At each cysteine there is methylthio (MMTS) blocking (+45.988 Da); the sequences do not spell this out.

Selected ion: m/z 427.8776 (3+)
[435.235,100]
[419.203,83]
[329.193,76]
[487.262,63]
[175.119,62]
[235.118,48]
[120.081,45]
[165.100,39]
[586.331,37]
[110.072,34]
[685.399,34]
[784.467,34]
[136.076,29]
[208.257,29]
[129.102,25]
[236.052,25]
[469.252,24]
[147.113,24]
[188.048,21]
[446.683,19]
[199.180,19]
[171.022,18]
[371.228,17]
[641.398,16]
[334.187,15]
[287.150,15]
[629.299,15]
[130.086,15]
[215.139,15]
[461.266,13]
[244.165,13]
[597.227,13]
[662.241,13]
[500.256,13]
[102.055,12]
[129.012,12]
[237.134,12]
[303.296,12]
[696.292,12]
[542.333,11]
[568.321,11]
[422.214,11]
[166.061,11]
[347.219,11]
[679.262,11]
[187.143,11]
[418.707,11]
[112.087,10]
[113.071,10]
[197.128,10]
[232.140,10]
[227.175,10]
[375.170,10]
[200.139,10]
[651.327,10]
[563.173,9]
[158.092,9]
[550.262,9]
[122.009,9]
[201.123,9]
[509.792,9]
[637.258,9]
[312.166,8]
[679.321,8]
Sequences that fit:
  NCPHVVVGTPGR (0.99)
Calculated monoisotopic mass: 1280.6118 Da | Mass error: -0.6 ppm | Matched intensity: 40% | Source protein: ATP-dependent RNA helicase DDX39A (Ddx39a, Q8VDW0) | Location: 163-174 | Measured neutral mass: 1280.611 Da
Ion assignments: 110.072 = immonium H | 112.087 = immonium R-NH3 | 158.092 = y1-NH3+ | 165.100 = y3++ | 175.119 = y1+ | 232.140 = y2+ | 236.052 = a2+ | 312.166 = y3-NH3+ | 329.193 = y3+ | 334.187 = PHV internal | 461.266 = y9++ | 469.252 = y5-H2O+ | 487.262 = y5+ | 509.792 = y10++ | 568.321 = y6-H2O+ | 586.331 = y6+ | 597.227 = b5+ | 679.262 = b6-NH3+ | 685.399 = y7+ | 696.292 = b6+ | 784.467 = y8+

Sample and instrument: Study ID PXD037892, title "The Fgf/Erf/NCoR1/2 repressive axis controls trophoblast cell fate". The sample analysed here came from Mus musculus. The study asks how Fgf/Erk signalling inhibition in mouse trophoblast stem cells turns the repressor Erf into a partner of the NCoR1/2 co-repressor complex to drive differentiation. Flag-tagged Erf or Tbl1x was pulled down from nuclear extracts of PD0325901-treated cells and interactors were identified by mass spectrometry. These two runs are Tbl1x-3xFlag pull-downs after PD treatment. Proteolysis: trypsin. Fragmentation: HCD.